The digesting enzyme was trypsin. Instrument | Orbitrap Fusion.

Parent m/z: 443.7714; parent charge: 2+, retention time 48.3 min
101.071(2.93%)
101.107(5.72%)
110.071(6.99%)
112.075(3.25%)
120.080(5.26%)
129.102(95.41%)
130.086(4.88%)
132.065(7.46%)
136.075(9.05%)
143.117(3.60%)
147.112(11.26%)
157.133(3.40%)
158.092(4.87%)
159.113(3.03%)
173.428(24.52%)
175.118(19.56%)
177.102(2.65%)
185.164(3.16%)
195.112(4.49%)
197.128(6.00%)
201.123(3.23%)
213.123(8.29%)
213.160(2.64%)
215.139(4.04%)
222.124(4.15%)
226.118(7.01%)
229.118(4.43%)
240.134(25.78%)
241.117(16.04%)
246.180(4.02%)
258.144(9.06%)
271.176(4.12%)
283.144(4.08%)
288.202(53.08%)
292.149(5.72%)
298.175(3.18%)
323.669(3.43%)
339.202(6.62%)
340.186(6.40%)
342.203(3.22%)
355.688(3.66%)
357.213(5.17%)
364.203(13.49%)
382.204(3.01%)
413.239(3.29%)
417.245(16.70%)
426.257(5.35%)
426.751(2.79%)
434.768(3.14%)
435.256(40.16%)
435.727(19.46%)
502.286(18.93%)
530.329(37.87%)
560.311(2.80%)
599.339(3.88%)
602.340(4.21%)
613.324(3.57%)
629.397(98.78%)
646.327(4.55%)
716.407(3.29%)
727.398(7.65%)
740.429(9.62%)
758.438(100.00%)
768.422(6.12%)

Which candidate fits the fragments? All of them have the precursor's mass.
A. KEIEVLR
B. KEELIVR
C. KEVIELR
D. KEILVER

(C)
Matched b and y ion counts: 6 for A, 4 for B, 9 for C and 4 for D.

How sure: near certain
Peak identities:
- 101.11: a1
- 158.09: y1-NH3
- 175.12: y1
- 185.16: int. VI-CO
- 201.12: int. EV-CO
- 213.16: int. VI
- 229.12: int. EV
- 240.13: b2-H2O
- 241.12: b2-NH3
- 258.14: b2
- 271.18: y2-NH3
- 288.20: y2
- 339.20: b3-H2O
- 340.19: b3-NH3
- 342.20: int. EVI
- 357.21: b3
- 417.25: y3
- 434.77: parent-H2O 2+
- 435.26: parent-NH3 2+
- 530.33: y4
- 599.34: b5
- 629.40: y5
- 740.43: y6-H2O
- 758.44: y6